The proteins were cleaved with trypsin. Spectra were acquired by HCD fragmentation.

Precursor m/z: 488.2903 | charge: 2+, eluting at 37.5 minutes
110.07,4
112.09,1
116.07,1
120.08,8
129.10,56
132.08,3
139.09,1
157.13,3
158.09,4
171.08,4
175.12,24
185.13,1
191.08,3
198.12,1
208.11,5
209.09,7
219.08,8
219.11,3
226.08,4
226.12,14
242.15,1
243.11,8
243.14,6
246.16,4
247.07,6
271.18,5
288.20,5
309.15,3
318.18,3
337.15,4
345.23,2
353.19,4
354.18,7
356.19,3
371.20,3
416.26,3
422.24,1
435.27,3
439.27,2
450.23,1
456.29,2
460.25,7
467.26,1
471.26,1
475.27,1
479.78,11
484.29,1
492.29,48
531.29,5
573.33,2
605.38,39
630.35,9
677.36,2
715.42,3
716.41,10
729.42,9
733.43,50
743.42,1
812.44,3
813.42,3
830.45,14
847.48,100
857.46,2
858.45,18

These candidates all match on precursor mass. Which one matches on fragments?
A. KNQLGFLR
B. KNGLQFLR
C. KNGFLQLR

(A)

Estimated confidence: high, 99%
Annotated peaks: 112.09 (R-17 immonium); 120.08 (F immonium); 158.09 (y1-17); 175.12 (y1); 226.12 (b2-17); 242.15 (internal QL); 243.11 (internal NQ); 243.14 (b2); 271.18 (y2-17); 288.20 (y2); 318.18 (internal LGF); 353.19 (b3-18); 354.18 (b3-17); 356.19 (internal NQL); 371.20 (b3); 435.27 (y3); 456.29 (a4); 467.26 (b4-17); 475.27 (y4-17); 479.78 (p-17(2+)); 484.29 (b4); 492.29 (y4); 605.38 (y5); 716.41 (y6-17); 733.43 (y6); 830.45 (y7-17); 847.48 (y7)